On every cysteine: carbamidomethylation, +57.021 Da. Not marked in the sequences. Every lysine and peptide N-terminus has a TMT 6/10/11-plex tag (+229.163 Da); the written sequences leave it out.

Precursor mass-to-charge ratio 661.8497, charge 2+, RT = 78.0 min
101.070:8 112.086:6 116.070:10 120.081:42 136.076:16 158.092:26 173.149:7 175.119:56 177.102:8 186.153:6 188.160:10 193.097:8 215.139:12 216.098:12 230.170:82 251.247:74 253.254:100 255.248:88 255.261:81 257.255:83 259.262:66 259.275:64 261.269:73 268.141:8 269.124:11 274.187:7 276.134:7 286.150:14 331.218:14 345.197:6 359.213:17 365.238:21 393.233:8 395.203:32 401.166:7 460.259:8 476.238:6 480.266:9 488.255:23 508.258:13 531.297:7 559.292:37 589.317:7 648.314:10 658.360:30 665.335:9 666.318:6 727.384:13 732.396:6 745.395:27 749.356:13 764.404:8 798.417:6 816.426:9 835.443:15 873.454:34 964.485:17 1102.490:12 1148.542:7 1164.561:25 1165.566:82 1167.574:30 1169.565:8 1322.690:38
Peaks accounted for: y1 +R at 175.119; y6 at 665.335; y7 +V at 764.404; y8 +A at 835.443; y9 +E at 964.485; b1 +E at 359.213; b2 +E at 488.255; b3 +A at 559.292; b4 +V at 658.360; b5 +S at 745.395; b6 +A at 816.426; b7 +G at 873.454; y1-NH3 at 158.092; y2-NH3 at 286.150; y6-NH3 at 648.314; b5-H2O at 727.384; b6-H2O at 798.417; a1 at 331.218; a2 at 460.259; a3 at 531.297; precursor at 1322.690; int SAG at 216.098; int AGF at 276.134; Q immonium at 101.070; R-NH3 immonium at 112.086; F immonium at 120.081; intact tag at 230.170
Best candidate: EEAVSAGFQR, 99%
Modifications: only the fixed ones | Calculated monoisotopic mass: 1321.6829 Da | Bonds covered: 8 of 9 | Source protein: Heme-binding protein 2 (MGAL_10B019554, A0A8B6H6H0) | Protein positions: 89-98 | Taxon: Mytilus galloprovincialis | Measured neutral mass: 1321.685 Da

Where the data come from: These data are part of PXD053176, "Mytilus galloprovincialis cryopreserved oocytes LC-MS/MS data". Organism of origin: Mytilus galloprovincialis. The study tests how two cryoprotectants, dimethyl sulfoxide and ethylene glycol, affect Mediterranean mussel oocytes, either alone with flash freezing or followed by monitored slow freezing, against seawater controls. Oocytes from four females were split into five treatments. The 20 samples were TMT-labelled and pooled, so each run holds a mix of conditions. Sample details: material: oocytes; multiplexed conditions: seawater control, DMSO 1.5 M, ethylene glycol 1.5 M, each cryoprotectant with flash freezing or monitored slow freezing; fraction: 2. Digestion protease: trypsin. MS instrument: LTQ Orbitrap Elite.